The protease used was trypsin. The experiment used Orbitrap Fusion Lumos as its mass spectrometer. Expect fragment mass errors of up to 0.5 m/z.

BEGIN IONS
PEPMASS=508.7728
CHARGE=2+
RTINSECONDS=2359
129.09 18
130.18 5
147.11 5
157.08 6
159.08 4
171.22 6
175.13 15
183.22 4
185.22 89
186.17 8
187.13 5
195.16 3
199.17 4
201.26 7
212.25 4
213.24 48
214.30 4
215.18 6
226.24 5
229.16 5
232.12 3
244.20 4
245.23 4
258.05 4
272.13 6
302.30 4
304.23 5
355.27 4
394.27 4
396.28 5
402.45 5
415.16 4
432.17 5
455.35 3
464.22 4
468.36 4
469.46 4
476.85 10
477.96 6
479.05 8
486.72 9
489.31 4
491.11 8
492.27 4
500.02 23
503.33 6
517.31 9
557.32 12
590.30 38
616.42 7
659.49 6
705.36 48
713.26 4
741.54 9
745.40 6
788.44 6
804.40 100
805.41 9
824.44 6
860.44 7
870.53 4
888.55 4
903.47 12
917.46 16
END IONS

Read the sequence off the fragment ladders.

In neutral form, the 2+ precursor at m/z 508.7728 has a mass of 1015.531 Da.

Reading the y ions from the C-terminus, with water plus a proton (19.018) as the start:
y1 175.13: +156.11 = R
y2 304.23: +129.10 = E
y3 432.17: +127.94 = K/Q
y4 503.33: +71.16 = A
y5 590.30: +86.97 = S
y6 705.36: +115.06 = D
y7 804.40: +99.04 = V
y8 903.47: +99.07 = V
Subtracting the last y ion from MH+: 113.07 = L/I

LVVDSAQER matches; calculated mass 1015.530 Da. These steps cannot tell L from I or K from Q.

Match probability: 99%
Peak assignments:
804.40 y7
185.22 a2
705.36 y6
213.24 b2
590.30 y5
500.02 parent-18^2
175.13 y1
903.47 y8
557.32 a6
805.41 y7+i
503.33 y4
824.44 b8-18
157.08 y1-18
432.17 y3
304.23 y2
195.16 b2-18